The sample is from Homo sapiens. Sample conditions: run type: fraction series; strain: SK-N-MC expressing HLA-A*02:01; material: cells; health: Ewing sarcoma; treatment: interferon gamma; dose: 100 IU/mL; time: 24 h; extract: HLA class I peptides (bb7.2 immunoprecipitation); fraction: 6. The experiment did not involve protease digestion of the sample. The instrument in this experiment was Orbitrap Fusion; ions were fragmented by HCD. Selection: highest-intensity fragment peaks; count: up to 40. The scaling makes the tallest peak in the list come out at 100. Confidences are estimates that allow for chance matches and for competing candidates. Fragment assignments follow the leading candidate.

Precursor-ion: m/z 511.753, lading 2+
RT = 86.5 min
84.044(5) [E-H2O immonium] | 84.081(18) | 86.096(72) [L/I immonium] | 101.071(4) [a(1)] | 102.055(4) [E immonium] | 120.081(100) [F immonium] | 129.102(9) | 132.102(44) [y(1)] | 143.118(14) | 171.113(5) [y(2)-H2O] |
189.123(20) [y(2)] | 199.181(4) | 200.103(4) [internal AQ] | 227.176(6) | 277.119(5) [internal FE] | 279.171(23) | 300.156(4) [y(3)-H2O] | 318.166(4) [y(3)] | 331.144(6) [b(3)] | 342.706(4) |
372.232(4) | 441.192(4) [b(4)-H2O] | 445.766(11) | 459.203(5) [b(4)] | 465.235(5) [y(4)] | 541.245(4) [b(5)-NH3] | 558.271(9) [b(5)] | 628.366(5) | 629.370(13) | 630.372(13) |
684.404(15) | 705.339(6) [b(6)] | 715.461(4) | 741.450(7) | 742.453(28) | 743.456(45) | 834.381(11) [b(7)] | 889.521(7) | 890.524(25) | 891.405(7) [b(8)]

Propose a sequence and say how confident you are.
QMAQVFEGL [99%]

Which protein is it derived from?
Mediator of RNA polymerase II transcription subunit 12 (MED12, Q93074), residues 943 to 951.

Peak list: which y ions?
y1, y2, y3 and y4.

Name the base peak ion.
The peak at m/z 120.081 belongs to F immonium, i.e. the immonium ion of phenylalanine.